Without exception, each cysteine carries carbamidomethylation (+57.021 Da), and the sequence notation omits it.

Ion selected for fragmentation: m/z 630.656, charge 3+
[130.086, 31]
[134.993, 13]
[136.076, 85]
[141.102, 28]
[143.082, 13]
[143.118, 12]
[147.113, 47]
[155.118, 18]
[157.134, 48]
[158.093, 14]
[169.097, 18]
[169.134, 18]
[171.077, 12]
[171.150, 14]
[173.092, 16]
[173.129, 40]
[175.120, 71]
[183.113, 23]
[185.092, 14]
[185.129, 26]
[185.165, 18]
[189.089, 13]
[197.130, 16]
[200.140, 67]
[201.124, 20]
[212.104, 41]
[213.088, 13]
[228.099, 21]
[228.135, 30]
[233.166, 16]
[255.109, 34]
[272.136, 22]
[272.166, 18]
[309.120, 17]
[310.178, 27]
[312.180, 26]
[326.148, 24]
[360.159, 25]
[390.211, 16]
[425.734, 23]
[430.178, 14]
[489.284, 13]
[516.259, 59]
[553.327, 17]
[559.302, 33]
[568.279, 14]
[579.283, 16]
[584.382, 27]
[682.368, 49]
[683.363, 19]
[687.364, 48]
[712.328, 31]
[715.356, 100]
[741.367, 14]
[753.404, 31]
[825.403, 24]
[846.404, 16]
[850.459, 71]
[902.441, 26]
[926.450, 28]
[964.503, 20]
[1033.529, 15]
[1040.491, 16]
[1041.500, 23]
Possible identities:
  NAREPFPNNPAEQLHR (99%)
Modifications: none
Matched intensity: 30%
Protein match: Pyruvate, phosphate dikinase (ppsA, Q1Q177)
Residues: 195-210
Taxon: Kuenenia stuttgartiensis
Precursor neutral mass: 1888.946 Da
Order taken from the database: N1-F6, P7-N8, Q13-L14
What each peak is:
[130.086, 31] <?>
[134.993, 13] <?>
[136.076, 85] <?>
[141.102, 28] <?>
[143.082, 13] <?>
[143.118, 12] <?>
[147.113, 47] <?>
[155.118, 18] <?>
[157.134, 48] <?>
[158.093, 14] <a2>
[169.097, 18] <?>
[169.134, 18] <?>
[171.077, 12] <?>
[171.150, 14] <?>
[173.092, 16] <?>
[173.129, 40] <?>
[175.120, 71] <y1>
[183.113, 23] <?>
[185.092, 14] <?>
[185.129, 26] <?>
[185.165, 18] <?>
[189.089, 13] <?>
[197.130, 16] <?>
[200.140, 67] <?>
[201.124, 20] <?>
[212.104, 41] <?>
[213.088, 13] <?>
[228.099, 21] <?>
[228.135, 30] <?>
[233.166, 16] <?>
[255.109, 34] <?>
[272.136, 22] <?>
[272.166, 18] <?>
[309.120, 17] <?>
[310.178, 27] <?>
[312.180, 26] <y2>
[326.148, 24] <int PNN>
[360.159, 25] <?>
[390.211, 16] <?>
[425.734, 23] <y7(2+)>
[430.178, 14] <?>
[489.284, 13] <?>
[516.259, 59] <?>
[553.327, 17] <y4>
[559.302, 33] <?>
[568.279, 14] <?>
[579.283, 16] <?>
[584.382, 27] <?>
[682.368, 49] <y5>
[683.363, 19] <?>
[687.364, 48] <a6>
[712.328, 31] <?>
[715.356, 100] <b6>
[741.367, 14] <?>
[753.404, 31] <y6>
[825.403, 24] <?>
[846.404, 16] <?>
[850.459, 71] <y7>
[902.441, 26] <?>
[926.450, 28] <b8>
[964.503, 20] <y8>
[1033.529, 15] <?>
[1040.491, 16] <b9>
[1041.500, 23] <?>

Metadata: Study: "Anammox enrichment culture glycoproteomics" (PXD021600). The study's record names Candidatus Kuenenia stuttgartensis and Candidatus Brocadia sapporoensis. Bead-beating lysis, TCA precipitation, reduction/alkylation, trypsin digestion, HLB desalting, optional ZIC glycopeptide enrichment or in-gel digestion; nanoLC C18 on Q Exactive Plus, DDA top10 (MS2 17K or 140K resolution). The sample: material: enrichment culture biomass. The digestion used trypsin. How were the ions fragmented? By HCD.